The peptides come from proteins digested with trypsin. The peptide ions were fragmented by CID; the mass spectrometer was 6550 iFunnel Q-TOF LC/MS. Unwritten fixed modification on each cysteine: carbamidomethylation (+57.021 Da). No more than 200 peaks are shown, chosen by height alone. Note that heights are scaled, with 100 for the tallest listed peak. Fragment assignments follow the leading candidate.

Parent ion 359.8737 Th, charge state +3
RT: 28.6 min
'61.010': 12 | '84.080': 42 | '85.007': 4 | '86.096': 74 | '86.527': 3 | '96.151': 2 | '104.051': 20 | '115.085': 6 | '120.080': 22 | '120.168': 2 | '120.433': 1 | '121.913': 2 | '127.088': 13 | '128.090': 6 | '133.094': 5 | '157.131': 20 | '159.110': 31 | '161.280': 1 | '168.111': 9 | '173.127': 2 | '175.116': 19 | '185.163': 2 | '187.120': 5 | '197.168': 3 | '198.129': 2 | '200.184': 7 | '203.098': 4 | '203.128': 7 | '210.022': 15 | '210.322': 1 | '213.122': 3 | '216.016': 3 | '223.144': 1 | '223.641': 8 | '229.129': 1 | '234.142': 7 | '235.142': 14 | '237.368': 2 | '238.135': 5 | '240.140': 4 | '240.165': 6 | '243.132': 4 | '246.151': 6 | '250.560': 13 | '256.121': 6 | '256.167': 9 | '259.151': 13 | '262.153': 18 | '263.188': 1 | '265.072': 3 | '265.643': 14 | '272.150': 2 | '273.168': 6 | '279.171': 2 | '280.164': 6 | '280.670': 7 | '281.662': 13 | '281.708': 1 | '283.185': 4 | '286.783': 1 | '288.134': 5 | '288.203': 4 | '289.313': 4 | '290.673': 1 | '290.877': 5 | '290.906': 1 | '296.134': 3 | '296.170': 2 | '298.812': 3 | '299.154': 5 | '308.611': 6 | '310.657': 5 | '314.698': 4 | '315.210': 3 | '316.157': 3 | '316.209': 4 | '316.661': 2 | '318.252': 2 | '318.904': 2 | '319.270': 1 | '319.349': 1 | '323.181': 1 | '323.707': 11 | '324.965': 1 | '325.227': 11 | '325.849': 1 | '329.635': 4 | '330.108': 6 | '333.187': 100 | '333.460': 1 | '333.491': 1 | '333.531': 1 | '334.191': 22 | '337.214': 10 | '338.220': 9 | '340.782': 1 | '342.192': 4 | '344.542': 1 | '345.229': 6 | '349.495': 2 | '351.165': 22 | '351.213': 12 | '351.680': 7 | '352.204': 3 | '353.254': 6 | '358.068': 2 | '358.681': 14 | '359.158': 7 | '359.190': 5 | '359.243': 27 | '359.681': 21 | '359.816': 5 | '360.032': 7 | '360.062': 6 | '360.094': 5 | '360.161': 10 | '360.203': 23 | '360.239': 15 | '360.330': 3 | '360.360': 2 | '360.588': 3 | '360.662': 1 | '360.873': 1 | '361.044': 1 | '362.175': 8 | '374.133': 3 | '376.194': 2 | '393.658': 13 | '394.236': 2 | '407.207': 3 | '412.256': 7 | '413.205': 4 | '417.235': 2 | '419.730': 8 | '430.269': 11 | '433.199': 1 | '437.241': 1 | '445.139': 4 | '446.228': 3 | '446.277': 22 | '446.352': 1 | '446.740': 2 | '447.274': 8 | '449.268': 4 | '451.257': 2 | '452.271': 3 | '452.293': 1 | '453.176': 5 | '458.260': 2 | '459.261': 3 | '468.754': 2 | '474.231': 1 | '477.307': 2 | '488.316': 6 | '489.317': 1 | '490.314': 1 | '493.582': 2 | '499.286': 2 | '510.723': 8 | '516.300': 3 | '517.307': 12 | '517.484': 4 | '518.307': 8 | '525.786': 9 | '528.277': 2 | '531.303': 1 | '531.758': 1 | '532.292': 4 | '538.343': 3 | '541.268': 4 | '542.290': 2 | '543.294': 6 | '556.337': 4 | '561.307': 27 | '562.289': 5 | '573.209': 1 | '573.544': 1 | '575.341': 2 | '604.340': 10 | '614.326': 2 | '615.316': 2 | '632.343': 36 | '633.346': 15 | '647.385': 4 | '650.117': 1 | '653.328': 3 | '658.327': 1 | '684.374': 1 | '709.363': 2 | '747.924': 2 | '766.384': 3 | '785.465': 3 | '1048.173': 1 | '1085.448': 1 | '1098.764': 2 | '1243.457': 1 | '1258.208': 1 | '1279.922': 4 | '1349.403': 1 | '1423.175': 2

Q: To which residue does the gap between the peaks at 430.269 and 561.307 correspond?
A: The peaks are 131.038 apart, matching methionine (M) with residue mass 131.040.

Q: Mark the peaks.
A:
175.12,y1 +R
262.15,y2 +S
333.19,y3 +A
446.28,y4 +I
223.64,y4(2+)
517.31,y5 +A
430.27,b4
561.31,b5 +M
632.34,b6 +A
316.16,y3-17
325.23,b3-18
412.26,b4-18
543.29,b5-18
272.15,b5-18(2+)
614.33,b6-18
615.32,b6-17
256.17,internal-AIA
84.08,imm(K-17)
86.10,imm(L/I)
104.05,imm(M)
518.31,y5 iso1
633.35,b6 iso1

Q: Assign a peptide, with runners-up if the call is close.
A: KITSMAIASR
Certainty: 0.99
Other possibilities: -